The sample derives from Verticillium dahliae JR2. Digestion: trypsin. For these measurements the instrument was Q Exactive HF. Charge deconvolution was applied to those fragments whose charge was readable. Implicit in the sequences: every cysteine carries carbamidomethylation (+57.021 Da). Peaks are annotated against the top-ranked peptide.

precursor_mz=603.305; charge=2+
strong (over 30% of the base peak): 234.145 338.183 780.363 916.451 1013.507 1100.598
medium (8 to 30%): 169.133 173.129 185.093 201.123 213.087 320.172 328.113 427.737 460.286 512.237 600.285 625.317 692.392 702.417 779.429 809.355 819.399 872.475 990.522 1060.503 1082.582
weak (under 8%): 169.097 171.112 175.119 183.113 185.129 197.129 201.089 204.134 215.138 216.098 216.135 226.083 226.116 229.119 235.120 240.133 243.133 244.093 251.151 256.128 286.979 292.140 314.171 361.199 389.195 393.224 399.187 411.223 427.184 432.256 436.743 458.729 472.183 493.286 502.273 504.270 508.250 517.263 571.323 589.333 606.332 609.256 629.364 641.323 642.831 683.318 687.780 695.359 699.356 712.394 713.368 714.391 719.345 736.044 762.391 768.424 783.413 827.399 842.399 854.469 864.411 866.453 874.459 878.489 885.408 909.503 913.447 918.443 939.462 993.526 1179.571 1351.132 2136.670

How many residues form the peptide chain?
It has 11 residues.

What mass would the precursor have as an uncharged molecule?
Neutral mass = 2 × (m/z − 1.00728) = 1204.595 Da.

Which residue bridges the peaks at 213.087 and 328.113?
The peaks are 115.026 apart, matching aspartate (D) with residue mass 115.027.

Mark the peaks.
411.223 → y_3
692.392 → y_6
779.429 → y_7
878.489 → y_8
993.526 → y_9
213.087 → b_2
328.113 → b_3
427.184 → b_4
185.093 → a_2
399.187 → a_4

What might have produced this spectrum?
1. DPDVSPAIYTK (prob. 98%)

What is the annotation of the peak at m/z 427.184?
The ion at m/z 427.184 is b_4, corresponding to the first 4 residues (DPDV), charge 1+.

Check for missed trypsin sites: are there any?
No missed sites.